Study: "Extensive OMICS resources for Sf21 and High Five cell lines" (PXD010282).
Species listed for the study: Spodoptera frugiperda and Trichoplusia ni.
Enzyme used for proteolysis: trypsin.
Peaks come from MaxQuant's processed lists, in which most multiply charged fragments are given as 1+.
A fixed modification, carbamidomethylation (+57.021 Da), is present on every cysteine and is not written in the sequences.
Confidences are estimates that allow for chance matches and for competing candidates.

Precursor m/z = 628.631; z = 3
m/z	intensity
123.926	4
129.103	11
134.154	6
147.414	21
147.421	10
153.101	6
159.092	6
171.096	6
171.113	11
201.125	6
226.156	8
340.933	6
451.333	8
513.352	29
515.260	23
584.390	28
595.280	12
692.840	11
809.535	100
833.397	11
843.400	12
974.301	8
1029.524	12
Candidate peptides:
1) TPWDDDDDDPKAPLRK (strong)
Theoretical neutral mass: 1882.8697 Da
Bonds covered: 5 of 15
Taxon: Trichoplusia ni
Stretches of unproven order: T1-P2, W3-D4, P10-K11, P13-K16
Identified fragments: 129.103 [y1-H2O]; 159.092 [imm(W)]; 171.113 [a2]; 226.156 [internal-PK]; 513.352 [y4]; 584.390 [y5]; 692.840 [y12 2+]; 809.535 [y7]; 843.400 [y14 2+]